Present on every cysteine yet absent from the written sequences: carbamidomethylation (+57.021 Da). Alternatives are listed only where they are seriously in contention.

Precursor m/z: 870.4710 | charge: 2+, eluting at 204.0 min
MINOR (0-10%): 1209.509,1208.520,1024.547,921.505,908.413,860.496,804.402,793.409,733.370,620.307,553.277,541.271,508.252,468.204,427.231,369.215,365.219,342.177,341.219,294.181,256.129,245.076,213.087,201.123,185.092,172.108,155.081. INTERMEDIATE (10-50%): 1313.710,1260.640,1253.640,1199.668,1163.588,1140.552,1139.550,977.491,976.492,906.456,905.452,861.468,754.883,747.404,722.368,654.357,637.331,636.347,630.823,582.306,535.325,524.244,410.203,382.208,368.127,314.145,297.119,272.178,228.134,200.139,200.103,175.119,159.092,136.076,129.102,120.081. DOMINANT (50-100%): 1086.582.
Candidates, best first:
1) QANLNLPELPDGIAKF: high
Mass error: +1.2 ppm
Share of listed intensity explained: 50%
Fragment ions: 1086.582 [y10], 637.331 [b6-NH3], 747.404 [y7], 120.081 [imm(F)], 861.468 [parent-H2O++], 297.119 [b3-NH3], 200.139 [int. AK], 200.103 [b2], 228.134 [int. NL], 1313.710 [y12], 524.244 [b5-NH3], 1199.668 [y11], 410.203 [b4-NH3], 314.145 [b3], 636.347 [b6-H2O], 654.357 [b6], 535.325 [y5], 860.496 [y8], 365.219 [y3], 427.231 [b4], 294.181 [y2], 541.271 [b5], 341.219 [int. LNL], 342.177 [int. NLN], 185.092 [int. PD-CO], 213.087 [int. PD], 172.108 [a2]
Another precursor seems to contribute: ETPSALYATAMQELGR/2 at m/z 869.43, with 175.119 [y1], 733.370 [y6], 804.402 [y7], 905.452 [y8], 976.492 [y9], 1139.550 [y10]

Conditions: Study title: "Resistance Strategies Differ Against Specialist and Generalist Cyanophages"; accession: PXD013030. Sample details: organism: Synechococcus; treatment: cyanophage infection. The peptides come from proteins digested with trypsin. Data were collected with HCD fragmentation on Q Exactive.